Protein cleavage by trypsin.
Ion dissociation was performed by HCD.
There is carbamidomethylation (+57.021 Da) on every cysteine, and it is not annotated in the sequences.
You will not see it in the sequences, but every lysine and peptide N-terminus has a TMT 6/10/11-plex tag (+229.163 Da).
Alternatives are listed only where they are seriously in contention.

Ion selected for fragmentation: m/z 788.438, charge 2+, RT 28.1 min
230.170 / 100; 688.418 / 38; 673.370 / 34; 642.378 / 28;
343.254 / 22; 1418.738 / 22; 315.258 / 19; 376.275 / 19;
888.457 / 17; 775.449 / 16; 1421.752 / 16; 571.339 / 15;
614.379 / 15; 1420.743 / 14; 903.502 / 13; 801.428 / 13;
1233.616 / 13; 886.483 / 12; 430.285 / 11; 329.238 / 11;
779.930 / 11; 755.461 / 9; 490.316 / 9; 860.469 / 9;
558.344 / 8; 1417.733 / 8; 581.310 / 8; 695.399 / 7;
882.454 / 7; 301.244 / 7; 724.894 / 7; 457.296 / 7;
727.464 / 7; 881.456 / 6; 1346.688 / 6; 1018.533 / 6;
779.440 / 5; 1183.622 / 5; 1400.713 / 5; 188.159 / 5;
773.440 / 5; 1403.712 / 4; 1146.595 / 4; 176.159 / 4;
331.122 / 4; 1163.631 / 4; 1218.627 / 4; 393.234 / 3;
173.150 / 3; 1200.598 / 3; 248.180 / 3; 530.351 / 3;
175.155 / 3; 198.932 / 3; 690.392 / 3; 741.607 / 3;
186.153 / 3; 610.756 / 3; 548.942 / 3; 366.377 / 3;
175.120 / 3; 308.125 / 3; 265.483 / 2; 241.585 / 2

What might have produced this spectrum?
ISQDQSPTNK
Match confidence: 0.99

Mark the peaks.
376.275 y1
490.316 y2
688.418 y4
775.449 y5
903.502 y6
1018.533 y7
1146.595 y8
1233.616 y9
343.254 b1
430.285 b2
558.344 b3
673.370 b4
801.428 b5
888.457 b6
1200.598 b9
886.483 y6-NH3
315.258 a1
530.351 a3
860.469 a6
779.440 p-H2O 2+
779.930 p-NH3 2+
331.122 internal SQD
230.170 intact tag

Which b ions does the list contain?
b1, b2, b3, b4, b5, b6 and b9.